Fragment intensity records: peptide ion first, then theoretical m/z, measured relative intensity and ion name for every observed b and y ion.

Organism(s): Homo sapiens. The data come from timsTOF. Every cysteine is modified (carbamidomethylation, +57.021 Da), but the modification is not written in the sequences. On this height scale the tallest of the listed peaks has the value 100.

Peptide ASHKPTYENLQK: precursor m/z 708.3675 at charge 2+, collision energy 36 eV
BEGIN PEAKS
622.331   100 b6
992.505   98 y8
424.230   69 b4
296.135   52 b3
502.298   51 y4
631.341   49 y5
785.394   45 b7
1028.480   38 b9
1120.600   36 y9
895.452   35 y7
1141.564   21 b10
END PEAKS

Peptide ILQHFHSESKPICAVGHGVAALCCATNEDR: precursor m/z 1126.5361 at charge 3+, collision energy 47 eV
BEGIN PEAKS
1138.462   100 y9
865.391   86 y16²⁺
1370.123   78 y25²⁺
1280.536   64 y11
815.857   53 y15²⁺
863.452   36 b7
639.361   25 b5
END PEAKS

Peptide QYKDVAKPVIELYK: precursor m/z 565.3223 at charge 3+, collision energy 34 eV
BEGIN PEAKS
423.260   100 y3
636.353   97 b11²⁺
552.303   74 y4
431.258   59 y7²⁺
637.871   57 y11²⁺
535.251   55 b4
705.357   51 b6
861.508   51 y7
634.320   39 b5
310.176   38 y2
764.455   38 y6
989.603   35 y8
665.387   31 y5
1159.708   25 y10
END PEAKS